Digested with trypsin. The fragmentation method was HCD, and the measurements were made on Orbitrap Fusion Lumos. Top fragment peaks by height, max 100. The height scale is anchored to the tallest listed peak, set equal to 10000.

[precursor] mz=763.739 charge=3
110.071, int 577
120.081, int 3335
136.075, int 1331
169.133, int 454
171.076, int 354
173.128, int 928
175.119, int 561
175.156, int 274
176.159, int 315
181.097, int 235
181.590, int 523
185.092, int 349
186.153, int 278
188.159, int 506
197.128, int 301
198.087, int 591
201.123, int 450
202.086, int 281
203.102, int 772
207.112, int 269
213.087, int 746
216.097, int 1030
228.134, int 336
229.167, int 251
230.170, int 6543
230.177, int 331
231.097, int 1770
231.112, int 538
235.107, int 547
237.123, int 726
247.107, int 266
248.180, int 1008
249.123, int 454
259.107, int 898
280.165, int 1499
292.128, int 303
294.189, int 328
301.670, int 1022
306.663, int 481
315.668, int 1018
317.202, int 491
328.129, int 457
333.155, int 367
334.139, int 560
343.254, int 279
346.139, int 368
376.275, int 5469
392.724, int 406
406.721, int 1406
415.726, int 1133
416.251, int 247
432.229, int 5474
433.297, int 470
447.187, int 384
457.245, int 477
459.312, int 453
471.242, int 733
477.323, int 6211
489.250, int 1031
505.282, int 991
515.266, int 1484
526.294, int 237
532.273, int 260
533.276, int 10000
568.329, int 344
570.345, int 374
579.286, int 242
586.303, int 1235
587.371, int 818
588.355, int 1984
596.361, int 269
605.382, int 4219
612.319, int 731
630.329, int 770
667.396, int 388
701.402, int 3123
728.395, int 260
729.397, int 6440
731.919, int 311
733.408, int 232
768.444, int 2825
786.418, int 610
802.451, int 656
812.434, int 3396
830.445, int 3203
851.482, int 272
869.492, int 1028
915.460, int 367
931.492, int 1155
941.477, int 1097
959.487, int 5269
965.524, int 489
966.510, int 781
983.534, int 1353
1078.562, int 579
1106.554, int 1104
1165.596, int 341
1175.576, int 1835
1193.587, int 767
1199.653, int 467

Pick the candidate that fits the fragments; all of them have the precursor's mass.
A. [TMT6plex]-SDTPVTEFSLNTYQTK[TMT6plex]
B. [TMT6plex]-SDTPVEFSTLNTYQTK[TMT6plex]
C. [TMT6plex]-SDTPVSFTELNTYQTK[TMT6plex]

Candidate A: [TMT6plex]-SDTPVTEFSLNTYQTK[TMT6plex]. Count the b and y ions that match: 15 for A, 13 for B and 13 for C.

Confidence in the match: secure, 99%
Peaks accounted for:
y1 +K[TMT6plex]	376.275
y2 +T	477.323
y3 +Q	605.382
y4 +Y	768.444
y5 +T	869.492
y6 +N	983.534
b1 +[TMT6plex]-S	317.202
b2 +D	432.229
b3 +T	533.276
b4 +P	630.329
b5 +V	729.397
b6 +T	830.445
b7 +E	959.487
b8 +F	1106.554
b9 +S	1193.587
y2-18	459.312
y3-18	587.371
y3-17	588.355
y3-18^2	294.189
y5-18	851.482
y6-18	965.524
y6-17	966.510
b3-18	515.266
b4-18	612.319
b6-18	812.434
b7-18	941.477
b9-18	1175.576
a3	505.282
a5	701.402
a6	802.451
a7	931.492
a8	1078.562
a9	1165.596
internal PV-28	169.133
internal VT-28	173.128
internal PV	197.128
internal NT-18	198.087
internal VT	201.123
internal TE-28	203.102
internal FS-28	207.112
internal TE-18	213.087
internal NT	216.097
internal LN	228.134
internal TE	231.097
internal FS	235.107
internal YQ	292.128
immonium F	120.081
immonium Y	136.075
intact tag	230.170